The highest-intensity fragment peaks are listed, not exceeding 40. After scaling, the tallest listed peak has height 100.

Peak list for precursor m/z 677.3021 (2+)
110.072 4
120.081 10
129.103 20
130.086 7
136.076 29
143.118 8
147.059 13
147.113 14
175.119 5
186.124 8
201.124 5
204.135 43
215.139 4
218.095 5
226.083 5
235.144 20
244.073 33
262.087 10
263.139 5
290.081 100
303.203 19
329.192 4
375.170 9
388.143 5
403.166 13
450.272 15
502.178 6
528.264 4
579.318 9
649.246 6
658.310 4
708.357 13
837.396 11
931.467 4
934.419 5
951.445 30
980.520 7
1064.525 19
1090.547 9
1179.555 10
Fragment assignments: 290.081: b2; 204.135: y2; 951.445: y8; 129.103: y1-H2O; 1064.525: y9; 303.203: y3; 450.272: y4; 147.113: y1; 403.166: b3; 708.357: y6; 147.059: a1; 837.396: y7; 1179.555: y10; 120.081: immonium F; 262.087: a2; 375.170: a3; 579.318: y5; 186.124: y2-H2O; 130.086: y1-NH3; 502.178: internal-NEEE; 934.419: y8-NH3
Ranking:
1) (+43.01)-MDINEEEFVGK (prob. 0.85)
Mods: carbamylation on the N-terminus
Calculated mass: 1352.5918 Da
Precursor error: -1.6 ppm
Matched intensity: 70%
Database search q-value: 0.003
Order not shown by the fragments: none

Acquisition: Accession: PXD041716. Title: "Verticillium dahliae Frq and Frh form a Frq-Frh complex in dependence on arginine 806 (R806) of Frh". Sample species: Verticillium dahliae JR2. enzyme=trypsin. The data come from Q Exactive HF. Charge deconvolution was applied to those fragments whose charge was readable.